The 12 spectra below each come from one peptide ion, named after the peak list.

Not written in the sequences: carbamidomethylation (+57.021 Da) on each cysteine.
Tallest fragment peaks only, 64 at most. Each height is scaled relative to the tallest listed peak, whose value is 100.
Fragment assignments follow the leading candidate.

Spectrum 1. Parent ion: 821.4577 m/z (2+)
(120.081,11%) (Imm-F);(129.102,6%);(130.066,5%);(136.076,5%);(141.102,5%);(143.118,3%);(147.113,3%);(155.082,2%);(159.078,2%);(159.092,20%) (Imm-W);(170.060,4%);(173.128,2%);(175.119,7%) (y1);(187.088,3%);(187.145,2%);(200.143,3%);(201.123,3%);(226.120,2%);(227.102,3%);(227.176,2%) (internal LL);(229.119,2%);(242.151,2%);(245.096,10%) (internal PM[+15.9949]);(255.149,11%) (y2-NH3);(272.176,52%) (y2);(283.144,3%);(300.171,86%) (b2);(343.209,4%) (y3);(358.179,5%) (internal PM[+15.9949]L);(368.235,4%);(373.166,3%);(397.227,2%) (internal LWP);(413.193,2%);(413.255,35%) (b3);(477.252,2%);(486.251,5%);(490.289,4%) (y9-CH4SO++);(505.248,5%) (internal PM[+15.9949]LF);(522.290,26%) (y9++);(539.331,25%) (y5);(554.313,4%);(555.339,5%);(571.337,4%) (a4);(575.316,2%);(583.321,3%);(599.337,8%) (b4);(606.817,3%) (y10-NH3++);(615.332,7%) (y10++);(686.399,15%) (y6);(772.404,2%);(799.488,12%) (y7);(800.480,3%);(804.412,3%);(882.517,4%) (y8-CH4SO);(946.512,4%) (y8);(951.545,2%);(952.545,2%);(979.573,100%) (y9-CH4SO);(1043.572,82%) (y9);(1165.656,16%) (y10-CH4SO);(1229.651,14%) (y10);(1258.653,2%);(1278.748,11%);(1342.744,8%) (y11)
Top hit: WLLWPM[+15.9949]LFPVAPR
Confidence in the match: 99%
Mods: oxidation on M6; Matched intensity: 84%; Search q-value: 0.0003

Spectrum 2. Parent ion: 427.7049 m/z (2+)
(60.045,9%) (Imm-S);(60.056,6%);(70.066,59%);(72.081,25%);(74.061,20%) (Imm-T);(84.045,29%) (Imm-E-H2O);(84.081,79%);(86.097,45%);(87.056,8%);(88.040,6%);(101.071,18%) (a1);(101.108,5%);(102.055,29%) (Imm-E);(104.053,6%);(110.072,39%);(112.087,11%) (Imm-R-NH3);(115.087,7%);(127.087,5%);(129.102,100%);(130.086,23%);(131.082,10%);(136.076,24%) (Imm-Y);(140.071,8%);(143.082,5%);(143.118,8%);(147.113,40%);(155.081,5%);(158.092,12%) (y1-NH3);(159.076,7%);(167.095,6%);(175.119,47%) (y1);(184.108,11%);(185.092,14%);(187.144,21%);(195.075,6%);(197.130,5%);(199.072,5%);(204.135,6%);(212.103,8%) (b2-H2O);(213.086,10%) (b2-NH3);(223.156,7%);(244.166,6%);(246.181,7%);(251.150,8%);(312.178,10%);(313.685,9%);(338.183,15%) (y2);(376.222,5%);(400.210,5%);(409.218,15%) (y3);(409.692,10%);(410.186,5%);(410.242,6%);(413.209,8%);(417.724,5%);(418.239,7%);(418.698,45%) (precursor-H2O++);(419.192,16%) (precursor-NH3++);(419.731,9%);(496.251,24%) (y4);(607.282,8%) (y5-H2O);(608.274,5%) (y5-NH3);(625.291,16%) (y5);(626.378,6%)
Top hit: QTESAYR
Confidence in the match: 99%
Mods: none; Matched intensity: 35%; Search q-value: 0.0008

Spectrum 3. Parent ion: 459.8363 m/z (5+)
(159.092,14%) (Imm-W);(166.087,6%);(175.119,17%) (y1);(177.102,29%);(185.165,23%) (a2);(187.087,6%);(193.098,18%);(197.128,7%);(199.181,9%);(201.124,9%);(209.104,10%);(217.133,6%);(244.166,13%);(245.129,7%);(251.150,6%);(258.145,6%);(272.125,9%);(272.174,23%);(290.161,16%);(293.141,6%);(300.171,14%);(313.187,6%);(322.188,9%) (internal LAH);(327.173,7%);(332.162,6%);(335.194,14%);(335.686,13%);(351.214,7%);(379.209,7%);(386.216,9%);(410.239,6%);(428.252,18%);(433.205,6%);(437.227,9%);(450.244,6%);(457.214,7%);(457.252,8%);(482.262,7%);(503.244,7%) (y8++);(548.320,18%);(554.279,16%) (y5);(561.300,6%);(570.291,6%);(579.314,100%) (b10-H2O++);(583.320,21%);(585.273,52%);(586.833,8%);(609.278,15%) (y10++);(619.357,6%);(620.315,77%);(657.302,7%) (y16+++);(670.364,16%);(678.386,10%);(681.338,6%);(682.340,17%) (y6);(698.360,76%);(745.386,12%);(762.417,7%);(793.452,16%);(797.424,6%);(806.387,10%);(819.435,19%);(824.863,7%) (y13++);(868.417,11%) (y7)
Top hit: VILAHIHYMPDHWQGNAHR
Confidence in the match: 90%
Mods: none; Matched intensity: 26%; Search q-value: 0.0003

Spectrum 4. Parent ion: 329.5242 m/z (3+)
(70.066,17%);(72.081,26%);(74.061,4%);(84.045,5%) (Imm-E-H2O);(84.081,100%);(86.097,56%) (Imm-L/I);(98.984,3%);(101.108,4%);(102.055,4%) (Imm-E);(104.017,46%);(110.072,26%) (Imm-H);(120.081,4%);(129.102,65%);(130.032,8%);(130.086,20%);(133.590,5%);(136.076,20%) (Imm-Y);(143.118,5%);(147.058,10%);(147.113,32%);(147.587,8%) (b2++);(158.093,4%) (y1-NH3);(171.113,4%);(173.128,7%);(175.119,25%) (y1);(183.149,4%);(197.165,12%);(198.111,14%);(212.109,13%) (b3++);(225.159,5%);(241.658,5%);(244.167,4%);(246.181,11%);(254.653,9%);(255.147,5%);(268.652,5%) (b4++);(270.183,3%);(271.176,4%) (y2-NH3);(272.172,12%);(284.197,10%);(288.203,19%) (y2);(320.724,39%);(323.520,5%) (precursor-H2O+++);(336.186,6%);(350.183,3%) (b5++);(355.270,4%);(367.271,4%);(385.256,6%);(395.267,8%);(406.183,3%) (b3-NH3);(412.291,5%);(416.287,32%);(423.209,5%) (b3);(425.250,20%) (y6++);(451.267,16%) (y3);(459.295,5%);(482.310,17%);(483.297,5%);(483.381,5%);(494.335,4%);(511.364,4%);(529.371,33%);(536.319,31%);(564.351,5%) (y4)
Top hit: HRELYLR
Confidence in the match: 99%
Mods: none; Matched intensity: 27%; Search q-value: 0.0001

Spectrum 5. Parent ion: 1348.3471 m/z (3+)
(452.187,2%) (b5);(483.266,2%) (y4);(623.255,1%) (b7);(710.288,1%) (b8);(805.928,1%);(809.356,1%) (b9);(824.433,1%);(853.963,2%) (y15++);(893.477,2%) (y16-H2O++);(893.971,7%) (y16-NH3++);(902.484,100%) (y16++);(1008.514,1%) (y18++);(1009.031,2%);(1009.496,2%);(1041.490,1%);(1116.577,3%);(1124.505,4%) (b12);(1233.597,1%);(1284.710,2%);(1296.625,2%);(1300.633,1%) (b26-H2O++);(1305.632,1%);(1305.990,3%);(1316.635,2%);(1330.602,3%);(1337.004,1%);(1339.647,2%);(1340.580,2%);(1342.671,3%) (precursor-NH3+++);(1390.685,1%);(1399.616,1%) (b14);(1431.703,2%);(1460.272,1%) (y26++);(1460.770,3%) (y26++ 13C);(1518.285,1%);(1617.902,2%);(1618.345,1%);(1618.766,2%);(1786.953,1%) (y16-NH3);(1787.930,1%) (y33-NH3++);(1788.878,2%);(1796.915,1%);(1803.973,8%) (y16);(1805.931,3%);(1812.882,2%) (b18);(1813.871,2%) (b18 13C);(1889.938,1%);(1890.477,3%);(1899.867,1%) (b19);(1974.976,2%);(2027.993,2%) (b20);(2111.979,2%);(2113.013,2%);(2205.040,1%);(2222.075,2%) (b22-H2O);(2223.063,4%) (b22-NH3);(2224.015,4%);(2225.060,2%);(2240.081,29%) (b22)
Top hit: GAHGEGNSVSLDFQNSLVSKPDPPPSQNKPATFRPPNR
Confidence in the match: 90%
Mods: none; Matched intensity: 76%; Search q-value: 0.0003

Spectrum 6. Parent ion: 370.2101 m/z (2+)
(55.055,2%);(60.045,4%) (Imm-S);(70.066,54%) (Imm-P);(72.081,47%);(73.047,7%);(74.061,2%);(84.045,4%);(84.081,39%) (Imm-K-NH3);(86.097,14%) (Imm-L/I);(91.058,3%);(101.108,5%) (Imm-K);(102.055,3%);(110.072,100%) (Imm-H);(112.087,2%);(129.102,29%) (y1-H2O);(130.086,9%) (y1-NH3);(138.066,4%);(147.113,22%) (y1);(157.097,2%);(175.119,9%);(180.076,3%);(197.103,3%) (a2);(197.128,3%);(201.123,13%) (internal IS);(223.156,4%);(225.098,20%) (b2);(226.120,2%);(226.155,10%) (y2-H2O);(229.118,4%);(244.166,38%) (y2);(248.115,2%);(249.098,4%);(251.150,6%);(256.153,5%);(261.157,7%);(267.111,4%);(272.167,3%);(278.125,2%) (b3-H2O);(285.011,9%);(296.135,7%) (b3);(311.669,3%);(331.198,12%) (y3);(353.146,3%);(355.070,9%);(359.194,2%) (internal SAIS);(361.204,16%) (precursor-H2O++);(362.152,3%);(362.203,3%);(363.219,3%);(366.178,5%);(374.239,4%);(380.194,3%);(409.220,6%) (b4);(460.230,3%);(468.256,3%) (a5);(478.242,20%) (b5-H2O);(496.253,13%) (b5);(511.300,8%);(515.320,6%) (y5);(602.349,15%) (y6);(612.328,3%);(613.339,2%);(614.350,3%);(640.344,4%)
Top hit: HSAISPK
Confidence in the match: 99%
Mods: none; Matched intensity: 70%; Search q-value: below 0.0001

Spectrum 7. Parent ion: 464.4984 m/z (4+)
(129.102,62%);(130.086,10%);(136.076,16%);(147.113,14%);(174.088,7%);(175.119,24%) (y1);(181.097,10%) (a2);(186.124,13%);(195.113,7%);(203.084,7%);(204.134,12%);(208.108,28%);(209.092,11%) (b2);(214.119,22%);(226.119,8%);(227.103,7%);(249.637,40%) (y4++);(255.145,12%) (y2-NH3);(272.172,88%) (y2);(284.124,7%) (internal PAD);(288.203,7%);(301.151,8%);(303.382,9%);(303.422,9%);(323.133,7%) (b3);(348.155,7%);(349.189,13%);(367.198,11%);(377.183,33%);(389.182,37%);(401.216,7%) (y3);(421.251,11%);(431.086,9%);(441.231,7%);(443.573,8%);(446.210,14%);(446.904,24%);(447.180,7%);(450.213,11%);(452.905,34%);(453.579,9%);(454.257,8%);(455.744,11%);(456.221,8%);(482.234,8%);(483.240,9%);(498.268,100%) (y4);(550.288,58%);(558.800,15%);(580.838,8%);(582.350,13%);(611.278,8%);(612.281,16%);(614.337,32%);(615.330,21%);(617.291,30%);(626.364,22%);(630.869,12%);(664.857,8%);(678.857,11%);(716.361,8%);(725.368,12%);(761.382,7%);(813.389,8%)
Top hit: [-17.0265]-QPNQPLRPADKEPEPR
Confidence in the match: 90%
Mods: cyclisation to pyroglutamate on the N-terminus; Matched intensity: 27%; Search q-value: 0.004

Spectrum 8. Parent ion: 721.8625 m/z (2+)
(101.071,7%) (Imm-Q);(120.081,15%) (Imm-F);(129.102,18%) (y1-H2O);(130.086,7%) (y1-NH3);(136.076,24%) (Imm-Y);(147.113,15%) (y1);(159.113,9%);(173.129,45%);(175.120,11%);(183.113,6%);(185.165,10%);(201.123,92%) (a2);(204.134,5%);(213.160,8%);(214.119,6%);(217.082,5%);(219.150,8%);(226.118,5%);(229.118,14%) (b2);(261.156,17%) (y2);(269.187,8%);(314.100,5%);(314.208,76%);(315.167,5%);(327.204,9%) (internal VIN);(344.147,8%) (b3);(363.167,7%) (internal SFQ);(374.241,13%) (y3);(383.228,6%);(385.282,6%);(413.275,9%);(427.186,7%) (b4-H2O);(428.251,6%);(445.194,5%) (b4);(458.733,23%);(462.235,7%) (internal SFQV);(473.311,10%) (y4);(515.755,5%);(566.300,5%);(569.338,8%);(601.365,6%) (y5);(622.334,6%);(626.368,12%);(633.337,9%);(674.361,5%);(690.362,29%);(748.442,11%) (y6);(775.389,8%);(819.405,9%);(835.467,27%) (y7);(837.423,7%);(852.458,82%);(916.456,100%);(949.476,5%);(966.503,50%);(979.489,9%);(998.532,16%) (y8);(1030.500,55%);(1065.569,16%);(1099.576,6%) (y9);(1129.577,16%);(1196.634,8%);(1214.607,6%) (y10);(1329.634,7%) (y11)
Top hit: LDDTYSFQVINK
Confidence in the match: 99%
Mods: none; Matched intensity: 33%; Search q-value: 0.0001

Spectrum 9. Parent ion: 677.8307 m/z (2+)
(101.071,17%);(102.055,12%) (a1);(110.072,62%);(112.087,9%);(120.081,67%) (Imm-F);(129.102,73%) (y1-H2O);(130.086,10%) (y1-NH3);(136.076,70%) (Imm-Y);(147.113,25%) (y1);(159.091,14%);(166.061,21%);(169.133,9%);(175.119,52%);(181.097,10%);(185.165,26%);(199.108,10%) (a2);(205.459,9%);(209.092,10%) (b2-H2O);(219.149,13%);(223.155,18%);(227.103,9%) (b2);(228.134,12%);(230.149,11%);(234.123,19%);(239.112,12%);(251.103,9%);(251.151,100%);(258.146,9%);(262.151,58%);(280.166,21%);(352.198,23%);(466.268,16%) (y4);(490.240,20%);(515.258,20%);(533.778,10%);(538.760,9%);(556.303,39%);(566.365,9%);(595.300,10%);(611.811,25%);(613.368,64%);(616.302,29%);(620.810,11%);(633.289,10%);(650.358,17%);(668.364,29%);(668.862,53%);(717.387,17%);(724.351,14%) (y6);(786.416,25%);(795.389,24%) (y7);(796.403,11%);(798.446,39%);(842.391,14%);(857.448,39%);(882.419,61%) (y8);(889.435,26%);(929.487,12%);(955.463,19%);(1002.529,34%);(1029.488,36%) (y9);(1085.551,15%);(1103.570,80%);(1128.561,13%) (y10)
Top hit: EPVFSAEEGYVK
Confidence in the match: 99%
Mods: none; Matched intensity: 27%; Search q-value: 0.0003

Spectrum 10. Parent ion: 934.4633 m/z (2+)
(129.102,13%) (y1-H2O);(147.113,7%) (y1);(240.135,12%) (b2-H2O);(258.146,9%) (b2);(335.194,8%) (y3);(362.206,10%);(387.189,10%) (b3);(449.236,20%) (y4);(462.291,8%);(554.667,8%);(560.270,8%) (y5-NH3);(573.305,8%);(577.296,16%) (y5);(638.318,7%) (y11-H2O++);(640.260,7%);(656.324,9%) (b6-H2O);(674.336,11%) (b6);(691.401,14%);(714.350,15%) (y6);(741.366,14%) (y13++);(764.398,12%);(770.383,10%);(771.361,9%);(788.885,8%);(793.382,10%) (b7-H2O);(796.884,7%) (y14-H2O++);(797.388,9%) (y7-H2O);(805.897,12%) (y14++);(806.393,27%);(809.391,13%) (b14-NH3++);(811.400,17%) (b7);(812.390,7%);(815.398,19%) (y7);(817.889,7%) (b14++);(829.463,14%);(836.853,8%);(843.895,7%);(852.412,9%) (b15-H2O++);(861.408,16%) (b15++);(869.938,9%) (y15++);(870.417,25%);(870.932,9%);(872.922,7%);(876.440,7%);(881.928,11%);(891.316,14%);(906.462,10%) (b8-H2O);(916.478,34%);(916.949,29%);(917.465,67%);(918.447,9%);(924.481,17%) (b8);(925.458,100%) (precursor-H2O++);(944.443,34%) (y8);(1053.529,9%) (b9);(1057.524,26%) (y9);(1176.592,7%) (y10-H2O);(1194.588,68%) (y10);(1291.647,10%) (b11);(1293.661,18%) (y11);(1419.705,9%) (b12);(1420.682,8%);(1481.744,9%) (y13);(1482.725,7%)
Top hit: EKESTVHIETHQNTSK
Confidence in the match: 99%
Mods: none; Matched intensity: 61%; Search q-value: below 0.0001

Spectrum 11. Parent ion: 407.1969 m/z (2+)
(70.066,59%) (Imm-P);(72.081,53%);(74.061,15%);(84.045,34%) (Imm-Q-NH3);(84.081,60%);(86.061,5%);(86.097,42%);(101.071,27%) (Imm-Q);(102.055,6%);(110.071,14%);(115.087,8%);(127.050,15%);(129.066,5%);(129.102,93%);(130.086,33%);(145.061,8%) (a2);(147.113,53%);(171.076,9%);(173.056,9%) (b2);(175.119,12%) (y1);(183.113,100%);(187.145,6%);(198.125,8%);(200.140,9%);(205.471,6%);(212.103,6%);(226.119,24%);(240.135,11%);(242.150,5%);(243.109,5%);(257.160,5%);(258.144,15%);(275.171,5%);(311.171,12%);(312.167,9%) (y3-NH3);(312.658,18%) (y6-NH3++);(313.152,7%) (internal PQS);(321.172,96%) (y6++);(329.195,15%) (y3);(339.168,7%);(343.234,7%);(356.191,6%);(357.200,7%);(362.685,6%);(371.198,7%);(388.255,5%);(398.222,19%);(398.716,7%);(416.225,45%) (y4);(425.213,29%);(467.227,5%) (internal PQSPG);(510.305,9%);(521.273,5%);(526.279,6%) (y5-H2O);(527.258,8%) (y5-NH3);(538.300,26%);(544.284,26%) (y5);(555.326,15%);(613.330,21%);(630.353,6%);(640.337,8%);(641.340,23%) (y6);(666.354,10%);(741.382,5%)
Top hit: GDPQSPGR
Confidence in the match: 98%
Mods: none; Matched intensity: 33%; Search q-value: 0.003

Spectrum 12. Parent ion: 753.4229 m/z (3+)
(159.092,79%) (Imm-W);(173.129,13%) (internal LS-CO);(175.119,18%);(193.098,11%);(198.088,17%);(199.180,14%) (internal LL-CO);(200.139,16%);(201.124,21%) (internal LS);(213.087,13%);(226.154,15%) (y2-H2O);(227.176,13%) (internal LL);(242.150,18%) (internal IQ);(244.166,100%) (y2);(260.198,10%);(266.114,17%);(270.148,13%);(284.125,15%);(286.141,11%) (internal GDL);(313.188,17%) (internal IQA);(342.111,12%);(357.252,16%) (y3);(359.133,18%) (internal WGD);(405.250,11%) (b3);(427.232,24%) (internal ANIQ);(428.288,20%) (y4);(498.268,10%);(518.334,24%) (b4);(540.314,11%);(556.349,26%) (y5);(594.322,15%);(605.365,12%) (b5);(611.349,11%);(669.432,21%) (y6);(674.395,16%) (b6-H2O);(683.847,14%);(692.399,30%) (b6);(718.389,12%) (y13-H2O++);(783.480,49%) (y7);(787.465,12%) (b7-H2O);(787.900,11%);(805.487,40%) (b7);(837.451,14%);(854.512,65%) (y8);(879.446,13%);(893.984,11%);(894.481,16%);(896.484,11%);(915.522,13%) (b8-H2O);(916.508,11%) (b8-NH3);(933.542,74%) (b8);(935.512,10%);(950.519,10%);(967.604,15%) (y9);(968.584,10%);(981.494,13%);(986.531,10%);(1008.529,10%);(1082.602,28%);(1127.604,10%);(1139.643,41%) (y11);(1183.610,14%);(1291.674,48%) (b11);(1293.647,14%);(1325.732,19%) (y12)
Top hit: KYLLSSIQWGDLANIQALPK
Confidence in the match: 99%
Mods: none; Matched intensity: 69%; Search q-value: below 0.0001

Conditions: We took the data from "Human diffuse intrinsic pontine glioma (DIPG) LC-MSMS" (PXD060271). The specimen is from Homo sapiens. Recorded for this sample: material: cells; extract: anti-Flag immunoprecipitation. The protease here was trypsin. These are HCD spectra acquired on Q Exactive HF.